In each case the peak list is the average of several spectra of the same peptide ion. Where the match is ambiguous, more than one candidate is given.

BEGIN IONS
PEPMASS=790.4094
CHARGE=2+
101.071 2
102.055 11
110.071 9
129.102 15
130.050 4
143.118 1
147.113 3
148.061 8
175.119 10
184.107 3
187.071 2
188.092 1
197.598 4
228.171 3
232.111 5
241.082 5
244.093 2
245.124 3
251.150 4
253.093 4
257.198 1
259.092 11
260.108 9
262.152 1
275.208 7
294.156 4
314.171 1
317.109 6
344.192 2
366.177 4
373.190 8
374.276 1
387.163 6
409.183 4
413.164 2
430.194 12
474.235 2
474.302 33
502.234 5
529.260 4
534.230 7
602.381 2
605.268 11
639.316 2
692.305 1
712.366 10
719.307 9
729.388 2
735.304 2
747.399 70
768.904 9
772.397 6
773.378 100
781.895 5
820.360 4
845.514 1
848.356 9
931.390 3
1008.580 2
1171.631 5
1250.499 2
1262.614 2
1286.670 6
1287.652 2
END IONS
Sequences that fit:
1. [Carbamyl]-LHDYYKDEVVKK	0.99
PTMs: carbamylation on the N-terminus
Monoisotopic mass: 1578.8042 Da
Share of listed intensity explained: 18%
Cleavages seen: 9 of 11
Marked peaks: 147.113 -> y(1), 275.208 -> y(2), 374.276 -> y(3), 602.381 -> y(5), 845.514 -> y(7), 1008.580 -> y(8), 1171.631 -> y(9), 1286.670 -> y(10), 712.366 -> y(11)^2+, 294.156 -> b(2), 409.183 -> b(3), 735.304 -> b(5), 257.198 -> y(2)-18, 129.102 -> a(1), 781.895 -> parent-17^2+, 102.055 -> E immonium, 110.071 -> H immonium, 1287.652 -> y(10) 13C

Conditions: The specimen is from Escherichia coli. Acquired with HCD fragmentation.